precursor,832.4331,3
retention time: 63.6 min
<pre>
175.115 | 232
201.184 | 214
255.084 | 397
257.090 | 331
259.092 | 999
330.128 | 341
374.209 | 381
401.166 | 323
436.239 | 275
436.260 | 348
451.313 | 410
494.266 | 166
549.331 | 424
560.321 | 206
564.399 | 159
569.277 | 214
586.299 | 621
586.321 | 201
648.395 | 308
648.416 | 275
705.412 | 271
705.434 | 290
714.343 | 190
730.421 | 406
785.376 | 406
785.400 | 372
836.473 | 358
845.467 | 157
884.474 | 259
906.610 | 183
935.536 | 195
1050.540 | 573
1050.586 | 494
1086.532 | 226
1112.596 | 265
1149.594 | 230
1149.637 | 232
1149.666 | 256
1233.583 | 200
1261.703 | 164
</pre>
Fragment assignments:
| m/z | ion |
|---|---|
| 586.299 | y(5) |
| 1050.586 | b(7) |
| 549.331 | b(2) |
| 374.209 | y(3) |
| 785.400 | y(7) |
| 836.473 | b(5) |
| 436.260 | b(1) |
| 705.434 | b(4) |
| 648.416 | b(3) |
| 884.474 | y(8) |
| 1149.637 | b(8) |
| 1086.532 | y(10) |
| 569.277 | y(5)-NH3 |
| 1233.583 | y(11) |
| 935.536 | b(6) |
| 714.343 | y(6) |
Peptide call: [iTRAQ8plex]-MLVGMVDVIFSDVAQPDQAR - firm, 99%
Mods: an iTRAQ 8-plex tag on the N-terminus
Chemical formula: C102[13C]7H179N28[15N]O33S2
Theoretical neutral mass: 2494.2867 Da
Intensity explained: 40%
Neutral mass: 2494.277 Da

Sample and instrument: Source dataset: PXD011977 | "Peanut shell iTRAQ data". Sampled organism(s): Arachis hypogaea. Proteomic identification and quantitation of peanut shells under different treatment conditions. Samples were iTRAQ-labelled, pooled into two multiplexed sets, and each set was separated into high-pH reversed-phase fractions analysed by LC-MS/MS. Digestion of the proteins employed trypsin. Instrument of acquisition: TripleTOF 5600.